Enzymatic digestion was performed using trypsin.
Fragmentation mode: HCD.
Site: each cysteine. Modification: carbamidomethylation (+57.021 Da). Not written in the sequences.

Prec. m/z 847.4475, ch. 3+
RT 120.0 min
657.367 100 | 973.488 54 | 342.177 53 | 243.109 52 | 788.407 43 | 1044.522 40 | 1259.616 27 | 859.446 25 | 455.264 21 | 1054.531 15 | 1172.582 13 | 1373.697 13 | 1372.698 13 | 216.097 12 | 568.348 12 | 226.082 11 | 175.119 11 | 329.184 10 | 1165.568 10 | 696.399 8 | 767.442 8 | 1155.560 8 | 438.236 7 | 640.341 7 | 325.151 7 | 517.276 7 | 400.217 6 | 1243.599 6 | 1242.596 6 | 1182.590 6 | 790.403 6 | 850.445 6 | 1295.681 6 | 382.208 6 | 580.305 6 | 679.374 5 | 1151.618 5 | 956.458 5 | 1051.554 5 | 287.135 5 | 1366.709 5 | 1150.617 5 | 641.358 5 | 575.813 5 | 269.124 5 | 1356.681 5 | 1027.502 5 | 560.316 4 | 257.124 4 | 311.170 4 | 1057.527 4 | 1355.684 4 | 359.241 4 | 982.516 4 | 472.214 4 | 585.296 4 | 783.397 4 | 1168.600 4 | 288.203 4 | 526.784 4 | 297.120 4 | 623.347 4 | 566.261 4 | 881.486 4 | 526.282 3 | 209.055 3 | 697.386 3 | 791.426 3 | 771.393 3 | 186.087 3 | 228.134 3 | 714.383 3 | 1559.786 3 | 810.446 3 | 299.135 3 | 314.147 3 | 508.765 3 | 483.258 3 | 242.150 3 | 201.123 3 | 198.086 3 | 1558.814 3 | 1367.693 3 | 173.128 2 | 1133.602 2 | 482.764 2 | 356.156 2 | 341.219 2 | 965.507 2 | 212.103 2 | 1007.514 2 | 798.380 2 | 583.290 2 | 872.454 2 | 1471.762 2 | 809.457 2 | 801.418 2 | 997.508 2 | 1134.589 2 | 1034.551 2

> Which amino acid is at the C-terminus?
R, arginine.

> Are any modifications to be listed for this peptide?
No reportable modification.

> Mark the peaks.
internal LS-28 173.128; y1 175.119; internal AN 186.087; internal NT-18 198.086; internal LS 201.123; internal PN 212.103; internal NT 216.097; b2-17 226.082; internal QV 228.134; internal LQ 242.150; b2 243.109; internal ANA 257.124; internal ANT-18 269.124; internal ANT 287.135; y2 288.203; internal PNS 299.135; internal QAN 314.147; b3-17 325.151; y6(2+) 329.184; internal QVL 341.219; b3 342.177; y3 359.241; internal LSQA 400.217; b4-17 438.236; b4 455.264; internal PNSAL 483.258; y5 560.316; b5 568.348; y6-17 640.341; y6 657.367; b6-17 679.374; b6 696.399; b7 767.442; y7 788.407; y8 859.446; b8 881.486; y9-17 956.458; b9-17 965.507; y9 973.488; y10-17 1027.502; y10 1044.522; b10-18 1051.554; b11-18 1150.617; b11-17 1151.618; y11-17 1155.560; y11 1172.582; y12-17 1242.596; y12-17 M+1 1243.599; y12 1259.616; y13-17 1355.684; y13-17 M+1 1356.681; y13 1372.698; y13 M+1 1373.697; y14 1471.762; y15 1558.814

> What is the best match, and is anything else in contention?
NQVLLQANTSVLSQANAMPNSALR
Confidence: 99%

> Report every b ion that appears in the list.
b2, b3, b4, b5, b6, b7 and b8.

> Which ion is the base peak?
The m/z 657.367 peak is y6, meaning the last 6 residues (PNSALR), charge 1+.